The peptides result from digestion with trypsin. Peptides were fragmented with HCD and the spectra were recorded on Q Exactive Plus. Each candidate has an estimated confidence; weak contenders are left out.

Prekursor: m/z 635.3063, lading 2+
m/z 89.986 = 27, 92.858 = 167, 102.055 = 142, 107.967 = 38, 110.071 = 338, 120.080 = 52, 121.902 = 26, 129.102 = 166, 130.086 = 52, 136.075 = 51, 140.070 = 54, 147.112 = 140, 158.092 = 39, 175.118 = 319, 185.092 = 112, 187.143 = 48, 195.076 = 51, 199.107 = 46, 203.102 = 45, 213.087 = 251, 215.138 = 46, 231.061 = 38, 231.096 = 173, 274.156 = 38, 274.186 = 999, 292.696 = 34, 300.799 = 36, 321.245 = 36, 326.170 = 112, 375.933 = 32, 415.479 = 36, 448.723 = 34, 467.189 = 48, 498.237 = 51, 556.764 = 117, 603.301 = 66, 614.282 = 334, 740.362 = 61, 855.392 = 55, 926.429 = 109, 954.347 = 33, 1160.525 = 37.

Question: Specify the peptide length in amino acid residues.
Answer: A total of 11 residues.

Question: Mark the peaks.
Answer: 175.12: y(1) +R, 274.19: y(2) +V, 603.30: y(5) +VDD, 740.36: y(6) +H, 855.39: y(7) +D, 926.43: y(8) +A, 231.10: b(2) +ET, 158.09: y(1)-NH3, 213.09: b(2)-H2O, 326.17: b(3)-H2O, 102.06: a(1), 203.10: a(2), 187.14: internal TL-CO, 215.14: internal TL, 231.06: internal DD, 467.19: internal DHVD, 110.07: immonium H

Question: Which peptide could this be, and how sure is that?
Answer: ETLADHVDDVR, almost certain

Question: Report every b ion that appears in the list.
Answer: b2.

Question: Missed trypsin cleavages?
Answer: None.

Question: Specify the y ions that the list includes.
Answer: y1, y2, y5, y6, y7 and y8.

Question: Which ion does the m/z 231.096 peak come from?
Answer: Identity of m/z 231.096: b(2) - the first 2 residues (ET), charge 1+.